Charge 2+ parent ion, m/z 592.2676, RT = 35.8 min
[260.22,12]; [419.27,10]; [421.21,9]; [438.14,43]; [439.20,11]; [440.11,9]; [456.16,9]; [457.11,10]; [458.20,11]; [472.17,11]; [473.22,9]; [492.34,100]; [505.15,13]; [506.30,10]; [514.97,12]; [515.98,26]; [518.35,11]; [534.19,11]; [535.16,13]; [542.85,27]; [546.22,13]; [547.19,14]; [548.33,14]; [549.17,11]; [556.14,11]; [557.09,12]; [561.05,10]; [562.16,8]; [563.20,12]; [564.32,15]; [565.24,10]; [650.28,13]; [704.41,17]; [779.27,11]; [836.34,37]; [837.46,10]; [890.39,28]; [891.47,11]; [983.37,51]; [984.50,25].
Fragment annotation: 260.22 is y2+, 492.34 is y8++, 534.19 is b5+, 535.16 is y4+, 542.85 is y9++, 650.28 is y5+, 779.27 is y6+, 836.34 is y7+, 837.46 is y7+ iso1, 983.37 is y8+, 984.50 is y8+ iso1
Candidates, best first:
  VTFGEDC(+57.02)DIK, probability 99%
PTMs: carbamidomethylation on C7
Elemental formula: C50H78N12O19S
Calculated mass: 1182.5227 Da
Precursor mass error: -1.7 ppm
Explained intensity: 44%
Cleavages seen: 7 of 9

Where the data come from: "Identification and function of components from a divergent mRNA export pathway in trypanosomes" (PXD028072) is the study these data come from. Taxon: Trypanosoma cruzi Dm28c. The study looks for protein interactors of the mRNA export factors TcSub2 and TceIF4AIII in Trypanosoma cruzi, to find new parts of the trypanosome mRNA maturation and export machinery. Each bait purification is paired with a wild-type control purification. Affinity-purified proteins were run into 4–12% NuPAGE gel, silver-stained, excised and digested in-gel with trypsin; peptides were analysed by nano LC-MS/MS on C18 with an Orbitrap (data-dependent CID). Sample details: strain: Dm28c; genotype: wild type. Proteins were subjected to digestion with trypsin. Instrument = LTQ Orbitrap XL ETD. MS2 resolution: low (0.5 m/z tolerance).